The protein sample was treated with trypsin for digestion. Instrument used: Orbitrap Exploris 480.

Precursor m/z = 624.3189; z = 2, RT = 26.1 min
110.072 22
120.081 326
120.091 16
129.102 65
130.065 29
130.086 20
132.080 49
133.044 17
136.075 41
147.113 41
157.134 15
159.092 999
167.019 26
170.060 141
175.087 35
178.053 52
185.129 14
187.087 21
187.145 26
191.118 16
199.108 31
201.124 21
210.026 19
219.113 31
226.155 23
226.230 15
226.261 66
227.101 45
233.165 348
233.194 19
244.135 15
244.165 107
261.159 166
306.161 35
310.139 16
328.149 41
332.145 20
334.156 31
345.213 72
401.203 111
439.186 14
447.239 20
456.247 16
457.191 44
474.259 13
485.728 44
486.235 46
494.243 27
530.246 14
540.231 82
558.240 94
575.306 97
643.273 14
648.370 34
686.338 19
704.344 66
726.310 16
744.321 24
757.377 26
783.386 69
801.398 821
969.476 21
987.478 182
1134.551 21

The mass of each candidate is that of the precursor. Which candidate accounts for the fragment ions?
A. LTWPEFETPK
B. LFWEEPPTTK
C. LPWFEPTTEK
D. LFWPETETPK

D, that is, LFWPETETPK.

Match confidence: 99%
Fragment assignments: imm F (120.08), y1-H2O (129.10), y1-NH3 (130.09), y1 (147.11), imm W (159.09), internal TP (199.11), y2-H2O (226.16), internal PE (227.10), a2 (233.17), y2 (244.17), b2 (261.16), internal FW-CO (306.16), internal PET-H2O (310.14), internal PET (328.15), internal TET (332.15), internal FW (334.16), y3 (345.21), y7^2 (401.20), b3 (447.24), y4-H2O (456.25), internal PETE (457.19), y4 (474.26), y8-NH3^2 (485.73), y8-NH3^2+i (486.24), y8^2 (494.24), internal PETET (558.24), y5 (575.31), y6-H2O (686.34), y6 (704.34), y7-H2O (783.39), y7 (801.40), y8 (987.48), y9 (1134.55)